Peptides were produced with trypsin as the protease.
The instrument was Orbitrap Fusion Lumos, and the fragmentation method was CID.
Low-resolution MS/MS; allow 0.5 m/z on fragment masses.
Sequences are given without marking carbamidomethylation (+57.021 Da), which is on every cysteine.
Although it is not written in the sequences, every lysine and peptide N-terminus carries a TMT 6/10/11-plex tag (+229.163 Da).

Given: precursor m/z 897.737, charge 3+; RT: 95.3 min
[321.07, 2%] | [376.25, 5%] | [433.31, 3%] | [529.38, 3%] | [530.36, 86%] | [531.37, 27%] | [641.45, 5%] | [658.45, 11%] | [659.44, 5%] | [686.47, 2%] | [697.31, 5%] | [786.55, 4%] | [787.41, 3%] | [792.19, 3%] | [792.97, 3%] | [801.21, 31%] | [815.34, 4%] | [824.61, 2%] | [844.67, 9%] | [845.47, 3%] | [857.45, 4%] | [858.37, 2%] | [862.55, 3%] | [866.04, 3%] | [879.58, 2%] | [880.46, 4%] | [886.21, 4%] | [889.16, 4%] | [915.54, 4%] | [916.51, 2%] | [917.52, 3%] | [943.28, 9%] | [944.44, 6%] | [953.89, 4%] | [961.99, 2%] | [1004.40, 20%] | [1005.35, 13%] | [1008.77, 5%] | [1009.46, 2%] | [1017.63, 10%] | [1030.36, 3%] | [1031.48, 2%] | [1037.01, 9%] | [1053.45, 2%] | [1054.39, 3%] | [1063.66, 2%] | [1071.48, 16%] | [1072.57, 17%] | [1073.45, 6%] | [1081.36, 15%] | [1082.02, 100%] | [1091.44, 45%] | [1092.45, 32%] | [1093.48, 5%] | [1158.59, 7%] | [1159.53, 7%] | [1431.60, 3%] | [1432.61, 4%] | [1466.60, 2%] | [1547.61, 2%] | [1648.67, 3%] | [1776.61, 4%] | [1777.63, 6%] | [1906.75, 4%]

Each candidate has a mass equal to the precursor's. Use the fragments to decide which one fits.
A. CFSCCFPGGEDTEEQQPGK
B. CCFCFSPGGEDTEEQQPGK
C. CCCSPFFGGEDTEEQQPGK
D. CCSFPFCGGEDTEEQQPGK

Answer: B

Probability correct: 99%
Labelled peaks: y(3) = 530.36 | b(6) = 1091.44 | b(6) M+1 = 1092.45 | y(13)++ = 801.21 | y(3) M+1 = 531.37 | b(5) = 1004.40 | b(16)-H2O++ = 1072.57 | y(17)++ = 1071.48 | b(16)++ = 1081.36 | b(5) M+1 = 1005.35 | y(4) = 658.45 | b(15)++ = 1017.63 | y(14)++ = 844.67 | b(18)++ = 1158.59 | y(4)-NH3 = 641.45 | b(3) = 697.31 | y(1) = 376.25 | y(4) M+1 = 659.44 | y(6) = 915.54 | b(4) = 857.45 | y(5) = 786.55 | b(12)-H2O++ = 815.34 | b(13) = 1776.61 | y(2) = 433.31 | b(10) = 1431.60 | y(10)-H2O++ = 686.47 | b(4) M+1 = 858.37 | y(6) M+1 = 916.51